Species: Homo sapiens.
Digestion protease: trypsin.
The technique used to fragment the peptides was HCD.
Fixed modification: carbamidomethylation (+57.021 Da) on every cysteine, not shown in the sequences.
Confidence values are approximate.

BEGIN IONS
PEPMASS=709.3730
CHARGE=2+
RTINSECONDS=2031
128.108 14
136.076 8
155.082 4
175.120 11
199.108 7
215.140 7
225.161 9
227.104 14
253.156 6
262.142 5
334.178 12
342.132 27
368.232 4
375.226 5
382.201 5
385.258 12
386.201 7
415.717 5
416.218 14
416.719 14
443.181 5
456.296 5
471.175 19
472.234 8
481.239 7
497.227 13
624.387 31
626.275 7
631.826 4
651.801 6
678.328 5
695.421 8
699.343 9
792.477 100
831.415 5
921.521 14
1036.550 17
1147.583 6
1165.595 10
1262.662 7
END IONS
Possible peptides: {"(ac)-LPEDEPAPAAPLR": "very high, 99%"}
PTMs: acetylation on the N-terminus; Elemental formula: C63H100N16O21; Precursor mass error: +4.6 ppm; Source protein: Glutathione hydrolase 7 (GGT7, Q9UJ14); Position in protein: 30-42; Organism: Homo sapiens; Neutral mass: 1416.731 Da; Order taken from the database: P8-A9, P11-L12
Fragment matches:
- y1+, 175.12
- y3+, 385.26
- y4+, 456.30
- y6+, 624.39
- y7+, 695.42
- y8+, 792.48
- y9+, 921.52
- y10+, 1036.55
- y11+, 1165.60
- y12++, 631.83
- b2+, 253.16
- b3+, 382.20
- b4+, 497.23
- b5+, 626.28
- y3-NH3+, 368.23
- y11-H2O+, 1147.58
- a1+, 128.11
- a2+, 225.16
- PE-CO internal, 199.11
- PE internal, 227.10
- PED internal, 342.13
- PEDE internal, 471.18